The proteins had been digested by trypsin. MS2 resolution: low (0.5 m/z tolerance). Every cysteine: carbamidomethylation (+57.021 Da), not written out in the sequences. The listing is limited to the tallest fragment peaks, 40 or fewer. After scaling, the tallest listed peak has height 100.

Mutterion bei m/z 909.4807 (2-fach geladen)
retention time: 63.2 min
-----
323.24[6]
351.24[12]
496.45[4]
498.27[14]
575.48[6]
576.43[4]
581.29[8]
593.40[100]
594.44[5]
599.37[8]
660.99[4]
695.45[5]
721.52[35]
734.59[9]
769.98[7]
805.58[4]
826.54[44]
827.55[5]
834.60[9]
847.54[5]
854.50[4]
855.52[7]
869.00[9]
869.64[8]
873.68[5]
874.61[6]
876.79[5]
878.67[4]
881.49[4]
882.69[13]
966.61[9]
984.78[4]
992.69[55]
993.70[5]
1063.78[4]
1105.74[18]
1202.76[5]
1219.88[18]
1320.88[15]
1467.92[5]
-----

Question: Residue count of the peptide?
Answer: 17 residues.

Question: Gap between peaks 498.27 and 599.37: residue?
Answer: The spacing of 101.10 matches threonine (T), whose residue mass is 101.05.

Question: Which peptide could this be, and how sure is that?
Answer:
1) [Gln->pyro-Glu]-QPAAFTNLTGLKPTYGR, 0.99

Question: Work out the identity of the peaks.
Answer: 496.45 = y4, 593.40 = y5, 721.52 = y6, 834.60 = y7, 992.69 = y9, 1105.74 = y10, 1219.88 = y11, 1320.88 = y12, 660.99 = y12 2+, 1467.92 = y13, 734.59 = y13 2+, 769.98 = y14 2+, 805.58 = y15 2+, 351.24 = b4, 498.27 = b5, 599.37 = b6, 826.54 = b8, 984.78 = b10, 575.48 = y5-H2O, 873.68 = y8-H2O, 874.61 = y8-NH3, 1202.76 = y11-NH3, 581.29 = b6-H2O, 695.45 = b7-H2O, 966.61 = b10-H2O, 323.24 = a4, 594.44 = y5 13C, 827.55 = b8 13C, 993.70 = y9 13C

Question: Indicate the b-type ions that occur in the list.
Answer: b4, b5, b6, b8 and b10.

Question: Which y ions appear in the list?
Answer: y4, y5, y6, y7, y9, y10, y11, y12, y13, y14 and y15.

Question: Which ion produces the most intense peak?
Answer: mz=593.40; ion=y5; description=the last 5 residues (PTYGR), charge 1+